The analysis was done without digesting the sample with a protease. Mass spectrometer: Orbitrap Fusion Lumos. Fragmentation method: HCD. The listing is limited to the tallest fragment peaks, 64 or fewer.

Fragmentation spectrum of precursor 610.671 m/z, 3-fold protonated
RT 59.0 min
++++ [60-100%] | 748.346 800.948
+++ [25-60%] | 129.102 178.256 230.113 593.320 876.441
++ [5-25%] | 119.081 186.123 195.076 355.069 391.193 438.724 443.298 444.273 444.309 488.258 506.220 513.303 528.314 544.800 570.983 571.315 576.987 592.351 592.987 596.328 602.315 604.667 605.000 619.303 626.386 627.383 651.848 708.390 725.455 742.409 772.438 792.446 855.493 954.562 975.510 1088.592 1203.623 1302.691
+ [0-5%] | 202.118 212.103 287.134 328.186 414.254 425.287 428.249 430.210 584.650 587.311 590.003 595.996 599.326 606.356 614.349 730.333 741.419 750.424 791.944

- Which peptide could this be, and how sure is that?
  TQGKIVDLVKELDRDT
Probability: 99%
Could also be: nothing close

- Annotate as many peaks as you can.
  186.12: internal-GK, 202.12: a2, 212.10: b2-H2O, 230.11: b2, 287.13: b3, 328.19: internal-IVD, 391.19: y3, 428.25: b8++, 430.21: y7-NH3++, 438.72: y7++, 488.26: y8++, 506.22: y4, 528.31: b5, 544.80: y9++, 576.99: y15+++, 602.32: y10++, 604.67: prec-H2O+++, 605.00: prec-NH3+++, 606.36: b11++, 619.30: y5, 627.38: b6, 651.85: y11++, 708.39: y12++, 730.33: y6-H2O, 742.41: b7, 748.35: y6, 772.44: y13++, 791.94: y14-H2O++, 792.45: y14-H2O++ 13C, 800.95: y14++, 855.49: b8, 876.44: y7, 954.56: b9, 975.51: y8, 1088.59: y9, 1203.62: y10, 1302.69: y11